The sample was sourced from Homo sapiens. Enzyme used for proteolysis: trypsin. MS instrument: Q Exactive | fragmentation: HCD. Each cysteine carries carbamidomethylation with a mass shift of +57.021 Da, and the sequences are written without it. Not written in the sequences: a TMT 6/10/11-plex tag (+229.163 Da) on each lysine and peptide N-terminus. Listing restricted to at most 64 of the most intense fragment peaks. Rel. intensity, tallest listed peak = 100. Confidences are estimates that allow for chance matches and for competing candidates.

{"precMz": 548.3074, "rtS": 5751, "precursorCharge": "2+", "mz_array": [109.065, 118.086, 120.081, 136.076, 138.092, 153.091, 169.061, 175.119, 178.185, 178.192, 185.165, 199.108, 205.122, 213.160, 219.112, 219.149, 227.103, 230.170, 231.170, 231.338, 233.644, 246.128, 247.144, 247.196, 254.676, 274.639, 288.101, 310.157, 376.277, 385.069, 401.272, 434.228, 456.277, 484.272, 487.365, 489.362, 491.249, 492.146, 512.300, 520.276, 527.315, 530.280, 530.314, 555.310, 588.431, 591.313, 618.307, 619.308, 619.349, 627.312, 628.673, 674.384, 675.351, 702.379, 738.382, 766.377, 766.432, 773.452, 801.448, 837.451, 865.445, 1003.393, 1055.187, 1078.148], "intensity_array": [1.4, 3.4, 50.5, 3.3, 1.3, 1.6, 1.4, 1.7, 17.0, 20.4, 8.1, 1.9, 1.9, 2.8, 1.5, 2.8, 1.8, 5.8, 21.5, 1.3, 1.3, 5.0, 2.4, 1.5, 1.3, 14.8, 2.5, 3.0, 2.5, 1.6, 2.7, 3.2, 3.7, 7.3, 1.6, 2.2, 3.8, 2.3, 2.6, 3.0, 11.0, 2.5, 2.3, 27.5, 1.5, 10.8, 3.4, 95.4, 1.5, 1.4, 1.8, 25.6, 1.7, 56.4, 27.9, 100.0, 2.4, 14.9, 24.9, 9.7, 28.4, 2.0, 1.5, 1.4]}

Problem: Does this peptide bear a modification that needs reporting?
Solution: Yes, as follows: oxidation on M2.

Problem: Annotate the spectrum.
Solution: 118.086 = y1+; 120.081 = imm. F; 213.160 = y2-H2O+; 219.112 = int AF; 219.149 = int FV-CO; 230.170 = cleaved tag; 231.170 = y2+; 247.144 = int FV; 434.228 = b2+; 484.272 = b4-CH4SO+; 491.249 = b3+; 555.310 = b5-CH4SO+; 591.313 = a5+; 619.308 = b5+; 702.379 = b6-CH4SO+; 738.382 = a6+; 766.377 = b6+; 801.448 = b7-CH4SO+; 837.451 = a7+; 865.445 = b7+

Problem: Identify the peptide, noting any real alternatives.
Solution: GM[+15.9949]GGAFVLV
Estimated probability: 0.99